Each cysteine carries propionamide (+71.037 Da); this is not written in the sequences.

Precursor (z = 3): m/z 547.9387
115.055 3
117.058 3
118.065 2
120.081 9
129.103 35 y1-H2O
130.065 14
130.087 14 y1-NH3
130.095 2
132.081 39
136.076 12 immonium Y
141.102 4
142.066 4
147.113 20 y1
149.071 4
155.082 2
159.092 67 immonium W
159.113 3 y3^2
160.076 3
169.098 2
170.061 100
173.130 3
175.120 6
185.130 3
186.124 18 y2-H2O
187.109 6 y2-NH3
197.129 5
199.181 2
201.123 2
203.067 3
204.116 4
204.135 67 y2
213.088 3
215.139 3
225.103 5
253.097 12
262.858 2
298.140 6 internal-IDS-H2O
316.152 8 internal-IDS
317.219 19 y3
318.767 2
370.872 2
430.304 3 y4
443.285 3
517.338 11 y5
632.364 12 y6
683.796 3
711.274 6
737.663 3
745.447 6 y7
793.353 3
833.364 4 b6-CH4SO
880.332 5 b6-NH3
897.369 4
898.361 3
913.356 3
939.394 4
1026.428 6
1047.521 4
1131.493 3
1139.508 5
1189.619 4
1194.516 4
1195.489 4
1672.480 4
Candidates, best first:
1. WM[Oxidation]DRYEIDSLIGK (prob. 99%)
Monoisotopic mass: 1640.7868 Da | Precursor error: +4.5 ppm | Matched intensity: 50% | Cleavages seen: 7 of 12 | Protein's organism: Homo sapiens

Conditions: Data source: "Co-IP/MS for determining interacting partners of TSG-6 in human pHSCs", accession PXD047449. Derived from Homo sapiens. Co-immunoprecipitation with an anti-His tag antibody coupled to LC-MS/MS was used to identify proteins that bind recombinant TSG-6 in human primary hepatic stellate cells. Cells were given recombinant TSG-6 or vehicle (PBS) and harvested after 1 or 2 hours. Sample details: material: primary hepatic stellate cells; treatment: vehicle (PBS); time: 1 h; extract: anti-His tag co-immunoprecipitation. Peptides were generated by digestion with trypsin. Which instrument and fragmentation? Orbitrap Fusion and HCD.